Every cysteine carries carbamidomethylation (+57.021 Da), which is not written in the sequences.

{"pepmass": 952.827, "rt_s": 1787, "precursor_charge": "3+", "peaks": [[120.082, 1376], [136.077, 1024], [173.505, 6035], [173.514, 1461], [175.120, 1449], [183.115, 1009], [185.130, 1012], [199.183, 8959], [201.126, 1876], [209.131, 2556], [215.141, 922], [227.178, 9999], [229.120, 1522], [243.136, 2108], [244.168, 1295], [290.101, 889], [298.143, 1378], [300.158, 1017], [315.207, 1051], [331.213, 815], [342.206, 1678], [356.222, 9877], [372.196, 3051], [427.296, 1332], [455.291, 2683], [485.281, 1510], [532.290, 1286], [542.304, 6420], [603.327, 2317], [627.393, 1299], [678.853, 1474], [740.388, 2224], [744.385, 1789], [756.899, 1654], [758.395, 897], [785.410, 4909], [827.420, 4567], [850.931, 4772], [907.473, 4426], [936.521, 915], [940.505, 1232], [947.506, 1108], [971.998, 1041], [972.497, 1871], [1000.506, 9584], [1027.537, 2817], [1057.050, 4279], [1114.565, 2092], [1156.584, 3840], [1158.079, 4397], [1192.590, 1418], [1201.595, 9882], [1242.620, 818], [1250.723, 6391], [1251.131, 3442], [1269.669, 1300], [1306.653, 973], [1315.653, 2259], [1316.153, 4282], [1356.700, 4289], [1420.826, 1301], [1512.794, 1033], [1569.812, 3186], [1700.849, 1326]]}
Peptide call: LLEVSSDLGELMGGVSIESISHASNGVR (99%)
Molecular formula: C120H202N34O44S | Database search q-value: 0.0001 | Source protein: Pyridoxal 5'-phosphate synthase subunit SNZ1 (SNZ1, Q03148) | Residues: 264-291 | Measured neutral mass: 2855.459 Da
Fragment annotation:
175.12: y1
183.12: int. SI-H2O
199.18: a2
201.13: int. SI
215.14: int. LE-CO
227.18: b2
229.12: int. EV
243.14: int. LE
290.10: int. SSD
300.16: int. LGE
331.21: y3
342.21: int. LEV
356.22: b3
427.30: a4
455.29: b4
532.29: y5
603.33: y6
678.85: y13²⁺
740.39: y7
744.39: b7
756.90: y15²⁺
785.41: y16²⁺
827.42: y8
850.93: y17²⁺
907.47: y18²⁺
940.51: y9
972.00: y19²⁺
972.50: y19²⁺ isotope
1000.51: y20²⁺
1027.54: y10
1057.05: y21²⁺
1114.57: y22²⁺
1156.58: y11
1158.08: y23²⁺
1192.59: y24-H2O²⁺
1201.60: y24²⁺
1242.62: y25-NH3²⁺
1251.13: y25²⁺
1269.67: y12
1306.65: y26-H2O²⁺
1315.65: y26²⁺
1316.15: y26²⁺ isotope
1356.70: y13
1512.79: y15
1569.81: y16
1700.85: y17

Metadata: Sampled organism(s): Saccharomyces cerevisiae. Sample details: method: nano C18 LC, Orbitrap Fusion DDA, label-free. Protein cleavage by trypsin. Fragmentation type: HCD.